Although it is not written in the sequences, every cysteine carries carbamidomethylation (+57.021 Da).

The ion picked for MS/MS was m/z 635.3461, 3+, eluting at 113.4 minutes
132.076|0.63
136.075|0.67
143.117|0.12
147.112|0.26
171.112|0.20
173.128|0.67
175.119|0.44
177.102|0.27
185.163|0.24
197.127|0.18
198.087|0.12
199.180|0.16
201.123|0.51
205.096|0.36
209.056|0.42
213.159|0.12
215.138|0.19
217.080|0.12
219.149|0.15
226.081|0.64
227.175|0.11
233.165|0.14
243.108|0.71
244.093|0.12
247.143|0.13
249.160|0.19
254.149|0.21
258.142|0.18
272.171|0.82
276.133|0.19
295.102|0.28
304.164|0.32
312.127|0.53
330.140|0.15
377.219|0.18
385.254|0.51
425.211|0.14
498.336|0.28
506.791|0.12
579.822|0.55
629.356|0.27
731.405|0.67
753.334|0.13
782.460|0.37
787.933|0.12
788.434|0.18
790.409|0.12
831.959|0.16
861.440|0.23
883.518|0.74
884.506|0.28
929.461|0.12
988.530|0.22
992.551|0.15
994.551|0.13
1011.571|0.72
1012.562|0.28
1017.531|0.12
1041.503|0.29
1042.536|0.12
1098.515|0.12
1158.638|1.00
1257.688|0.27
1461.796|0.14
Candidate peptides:
1) NQSIGFVFQTFHLLPR (99%)
Modifications: none; Calculated monoisotopic mass: 1903.0105 Da; Bonds covered: 12 of 15; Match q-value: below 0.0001; Source protein: ABC transporter (ATP-binding protein) (BATR1942_14570, A0ABM5M145); Position in protein: 82-97; Neutral mass: 1903.016 Da; Order taken from the database: N1-Q2, G5-F6, F11-H12
Matched peaks: 1158.638 y9; 272.171 y2; 883.518 y7; 1011.571 y8; 243.108 b2; 173.128 internal-SI-28; 731.405 y12^2+; 226.081 b2-17; 579.822 y9^2+; 312.127 b3-18; 201.123 internal-SI; 385.254 y3; 175.119 y1; 782.460 y6; 205.096 internal-GF; 304.164 internal-GFV; 498.336 y4; 177.102 internal-GF-28; 629.356 y10^2+; 171.112 internal-IG; 276.133 internal-FQ; 258.142 internal-SIG; 199.180 internal-LL-28; 219.149 internal-FV-28; 330.140 b3; 425.211 b4-18; 1461.796 y12; 994.551 y8-17; 247.143 internal-FV; 143.117 internal-IG-28; 227.175 internal-LL

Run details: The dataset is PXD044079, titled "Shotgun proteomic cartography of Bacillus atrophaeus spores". Organism of origin: Bacillus atrophaeus ATCC 9372. Sample details: strain: ATCC 9372; material: spores; extract: SDS-PAGE single band, trypsin digest. Cleavage enzyme: trypsin. The spectra were recorded on Q Exactive HF.